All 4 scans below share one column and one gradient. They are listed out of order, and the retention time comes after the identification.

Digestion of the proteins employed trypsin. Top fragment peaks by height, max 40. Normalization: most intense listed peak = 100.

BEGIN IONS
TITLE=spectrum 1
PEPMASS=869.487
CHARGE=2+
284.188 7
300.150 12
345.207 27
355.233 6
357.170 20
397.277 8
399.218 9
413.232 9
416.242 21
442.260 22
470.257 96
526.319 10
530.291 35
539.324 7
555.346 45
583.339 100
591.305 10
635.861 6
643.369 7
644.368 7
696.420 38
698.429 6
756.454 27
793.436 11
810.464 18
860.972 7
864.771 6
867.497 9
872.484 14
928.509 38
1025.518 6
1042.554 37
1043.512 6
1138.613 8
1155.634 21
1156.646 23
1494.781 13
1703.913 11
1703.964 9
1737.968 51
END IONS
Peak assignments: 345.21 = y3; 416.24 = y4; 530.29 = y5; 643.37 = y6; 756.45 = y7; 928.51 = y9; 1042.55 = y10; 1155.63 = y11; 399.22 = b4; 470.26 = b5; 583.34 = b6; 696.42 = b7; 810.46 = b8; 867.50 = b9; 1025.52 = y10-NH3; 1138.61 = y11-NH3; 793.44 = b8-NH3; 442.26 = a5; 555.35 = a6; 860.97 = p-NH3(2+); 1737.97 = p; 300.15 = int(IDA); 413.23 = int(IIDA); 1156.65 = y11 13C
Plausible peptides: {"GIIDAILNGDILNAPTK": "99%"}
Retention time: 91.3 min

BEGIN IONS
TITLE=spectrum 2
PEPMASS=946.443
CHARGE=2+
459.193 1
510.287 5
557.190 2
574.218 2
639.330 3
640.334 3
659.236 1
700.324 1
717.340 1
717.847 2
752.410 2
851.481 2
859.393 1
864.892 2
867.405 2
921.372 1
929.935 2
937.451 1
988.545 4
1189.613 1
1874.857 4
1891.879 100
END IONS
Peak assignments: 510.29 = y4; 639.33 = y5; 752.41 = y6; 851.48 = y7; 988.55 = y8; 1189.61 = y10; 717.34 = y12(2+); 867.41 = y14(2+); 459.19 = b4; 574.22 = b5; 557.19 = b5-NH3
Plausible peptides: {"TGWNDENSHVIEYSLK": "99%"}
Retention time: 40.5 min

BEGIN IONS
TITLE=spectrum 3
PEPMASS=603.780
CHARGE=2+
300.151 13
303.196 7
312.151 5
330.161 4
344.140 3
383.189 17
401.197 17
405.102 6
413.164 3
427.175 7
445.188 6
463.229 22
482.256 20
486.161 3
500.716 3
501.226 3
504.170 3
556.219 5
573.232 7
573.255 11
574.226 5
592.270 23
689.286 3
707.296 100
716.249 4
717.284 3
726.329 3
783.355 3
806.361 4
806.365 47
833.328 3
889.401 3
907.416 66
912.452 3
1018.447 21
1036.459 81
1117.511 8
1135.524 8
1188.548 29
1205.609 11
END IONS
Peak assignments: 303.20 = y3; 463.23 = y4; 592.27 = y5; 707.30 = y6; 806.37 = y7; 907.42 = y8; 1036.46 = y9; 1135.52 = y10; 300.15 = b3; 401.20 = b4; 689.29 = y6-H2O; 889.40 = y8-H2O; 1018.45 = y9-H2O; 1117.51 = y10-H2O; 383.19 = b4-H2O; 482.26 = b5-H2O; 726.33 = b7-H2O; 312.15 = int(VET-H2O); 330.16 = int(VET); 344.14 = int(VDE); 405.10 = int(DEC(cam)); 445.19 = int(ETVD); 504.17 = int(VDEC(cam))
Plausible peptides: {"AVETVDEC(cam)VGK": "99%"}
Retention time: 12.1 min

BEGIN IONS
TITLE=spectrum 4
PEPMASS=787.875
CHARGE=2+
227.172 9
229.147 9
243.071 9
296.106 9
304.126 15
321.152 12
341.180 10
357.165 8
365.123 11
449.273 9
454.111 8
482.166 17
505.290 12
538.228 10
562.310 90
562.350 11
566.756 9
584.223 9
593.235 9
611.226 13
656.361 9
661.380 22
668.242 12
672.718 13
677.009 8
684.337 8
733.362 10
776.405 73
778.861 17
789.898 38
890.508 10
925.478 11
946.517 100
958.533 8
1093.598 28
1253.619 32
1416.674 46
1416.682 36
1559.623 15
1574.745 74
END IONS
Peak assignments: 505.29 = y5; 562.31 = y6; 661.38 = y7; 776.41 = y8; 946.52 = y10; 1093.60 = y11; 1253.62 = y12; 1416.68 = y13; 482.17 = b4; 304.13 = b3-H2O; 611.23 = b5-H2O; 668.24 = b6-H2O; 778.86 = p-H2O(2+); 1574.75 = p; 365.12 = int(C(cam)FG)
Plausible peptides: {"GTYC(cam)FGIDVGGTTVK": "99%"}
Retention time: 51.8 min